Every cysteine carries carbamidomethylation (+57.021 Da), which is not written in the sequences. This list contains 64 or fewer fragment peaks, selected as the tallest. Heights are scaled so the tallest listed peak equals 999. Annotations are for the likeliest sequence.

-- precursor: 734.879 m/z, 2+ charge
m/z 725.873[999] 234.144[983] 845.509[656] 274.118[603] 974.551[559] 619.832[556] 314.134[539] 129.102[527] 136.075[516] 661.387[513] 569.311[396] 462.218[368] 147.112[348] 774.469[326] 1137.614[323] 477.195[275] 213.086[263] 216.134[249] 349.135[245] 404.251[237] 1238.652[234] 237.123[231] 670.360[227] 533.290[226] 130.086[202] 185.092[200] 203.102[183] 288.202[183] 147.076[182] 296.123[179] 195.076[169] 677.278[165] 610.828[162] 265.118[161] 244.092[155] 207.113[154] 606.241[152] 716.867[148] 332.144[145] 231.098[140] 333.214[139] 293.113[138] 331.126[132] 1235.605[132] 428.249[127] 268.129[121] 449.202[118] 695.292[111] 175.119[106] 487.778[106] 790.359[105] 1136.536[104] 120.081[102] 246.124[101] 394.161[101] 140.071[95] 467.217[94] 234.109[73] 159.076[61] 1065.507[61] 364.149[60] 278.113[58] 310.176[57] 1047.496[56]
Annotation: 147.112: y1 +K | 234.144: y2 +S | 333.214: y3 +V | 404.251: y4 +A | 533.290: y5 +E | 661.387: y6 +K | 774.469: y7 +I | 845.509: y8 +A | 974.551: y9 +E | 487.778: y9++ | 1137.614: y10 +Y | 569.311: y10++ | 1238.652: y11 +T | 619.832: y11++ | 670.360: y12++ +T | 231.098: b2 +ET | 332.144: b3 +T | 695.292: b6 +YEA | 1065.507: b9 +IKE | 1136.536: b10 +A | 1235.605: b11 +V | 129.102: y1-H2O | 130.086: y1-NH3 | 216.134: y2-H2O | 610.828: y11-H2O++ | 213.086: b2-H2O | 314.134: b3-H2O | 477.195: b4-H2O | 606.241: b5-H2O | 677.278: b6-H2O | 790.359: b7-H2O | 1047.496: b9-H2O | 203.102: a2 | 725.873: parent-H2O++ | 237.123: internal TY-CO | 265.118: internal TY | 293.113: internal YE | 364.149: internal YEA | 394.161: internal TYE | 428.249: internal KEAV | 136.075: imm(Y)
Candidates, best first:
1. ETTYEAIKEAVSK, 99%
Modified residues: none
Theoretical neutral mass: 1467.7457 Da
Backbone bonds with an ion: 12 of 12
From protein: Glyceraldehyde-3-phosphate dehydrogenase (TRIADDRAFT_64020, B3RZS0)
Location: 251-263
Measured neutral mass: 1467.743 Da

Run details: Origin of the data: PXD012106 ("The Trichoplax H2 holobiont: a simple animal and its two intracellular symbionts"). Species of origin: Trichoplax sp. H2. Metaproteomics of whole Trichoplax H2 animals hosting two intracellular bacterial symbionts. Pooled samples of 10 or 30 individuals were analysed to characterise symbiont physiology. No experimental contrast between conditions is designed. Sample details: material: whole animals. Digestion enzyme: trypsin. The measurements used Q Exactive as the mass spectrometer and HCD for fragmentation.